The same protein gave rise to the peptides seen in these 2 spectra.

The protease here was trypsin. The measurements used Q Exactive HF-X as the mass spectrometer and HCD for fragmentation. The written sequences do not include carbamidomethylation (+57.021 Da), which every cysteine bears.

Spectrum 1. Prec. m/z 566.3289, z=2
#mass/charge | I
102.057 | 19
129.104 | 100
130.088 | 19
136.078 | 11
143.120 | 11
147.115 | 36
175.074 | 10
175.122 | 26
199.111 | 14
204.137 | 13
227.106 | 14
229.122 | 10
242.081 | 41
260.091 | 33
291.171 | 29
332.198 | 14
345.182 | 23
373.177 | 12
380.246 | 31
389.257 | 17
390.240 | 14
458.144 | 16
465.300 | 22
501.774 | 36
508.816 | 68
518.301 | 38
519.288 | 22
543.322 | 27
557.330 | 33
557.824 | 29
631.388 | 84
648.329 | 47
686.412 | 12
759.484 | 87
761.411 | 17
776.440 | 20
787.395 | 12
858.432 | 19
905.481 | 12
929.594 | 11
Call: DSGIKLETLR
Match probability: 0.99
Fragment ions: imm(E) (102.057); a2+ (175.074); y1+ (175.122); b3-H2O+ (242.081); b3+ (260.091); a4+ (345.182); b4+ (373.177); y6++ (380.246); y3+ (389.257); y8++ (465.300); y9++ (508.816); y4+ (518.301); precursor-H2O++ (557.330); y5+ (631.388); y6+ (759.484); y8+ (929.594)

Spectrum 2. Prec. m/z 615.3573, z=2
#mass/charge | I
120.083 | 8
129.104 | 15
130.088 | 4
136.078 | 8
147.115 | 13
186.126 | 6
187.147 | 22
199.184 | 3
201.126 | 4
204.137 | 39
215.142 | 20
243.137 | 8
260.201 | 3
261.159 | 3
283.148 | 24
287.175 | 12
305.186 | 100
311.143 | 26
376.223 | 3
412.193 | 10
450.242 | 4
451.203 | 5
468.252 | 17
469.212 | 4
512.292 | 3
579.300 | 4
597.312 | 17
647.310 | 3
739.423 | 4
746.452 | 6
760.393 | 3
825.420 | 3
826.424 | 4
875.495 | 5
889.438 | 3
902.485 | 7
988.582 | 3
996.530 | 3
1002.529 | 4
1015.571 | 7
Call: TLLYNIHDLK
Match probability: 0.99
Fragment ions: y1-H2O+ (129.104); y1-NH3+ (130.088); imm(Y) (136.078); y1+ (147.115); a2+ (187.147); b2+ (215.142); y2+ (260.201); y4+ (512.292); y6+ (739.423); y7+ (902.485); y8+ (1015.571)

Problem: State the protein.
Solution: Glycerol kinase (glpK, A0A1D2L4W1, Brochothrix thermosphacta).

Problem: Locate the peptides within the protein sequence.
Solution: TLLYNIHDLK (189-198), DSGIKLETLR (398-407).

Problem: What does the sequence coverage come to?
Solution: Coverage = 20/497 residues = 4%.